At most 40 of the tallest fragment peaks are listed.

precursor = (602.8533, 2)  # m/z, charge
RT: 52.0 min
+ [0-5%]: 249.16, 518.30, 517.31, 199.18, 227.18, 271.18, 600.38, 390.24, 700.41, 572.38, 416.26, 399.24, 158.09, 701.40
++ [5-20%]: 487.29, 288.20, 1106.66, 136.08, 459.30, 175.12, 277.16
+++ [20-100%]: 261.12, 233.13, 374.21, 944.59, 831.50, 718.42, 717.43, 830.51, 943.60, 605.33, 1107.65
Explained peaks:
261.12  b2
233.13  a2
374.21  b3
944.59  y8
831.50  y7
718.42  y6
605.33  y5
1107.65  y9
487.29  b4
288.20  y2
136.08  imm. Y
459.30  a4
175.12  y1
277.16  YL internal
249.16  YL-CO internal
518.30  y4
199.18  LL-CO internal
227.18  LL internal
271.18  y2-NH3
600.38  b5
390.24  YLL internal
700.41  y6-H2O
572.38  a5
399.24  y3-H2O
158.09  y1-NH3
First choice: PYLLISTQ(deam)IR, 99%
PTMs: deamidation on Q8 | Theoretical neutral mass: 1203.6863 Da | Mass error: +4.7 ppm | Explained intensity: 81% | Protein match: GTP cyclohydrolase 1 feedback regulatory protein (GCHFR, P30047) | Protein's organism: Homo sapiens | Observed mass: 1203.692 Da | Order not shown by the fragments: T7-Q8

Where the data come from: Organism of origin: Homo sapiens. enzyme=trypsin. Fragmentation by HCD.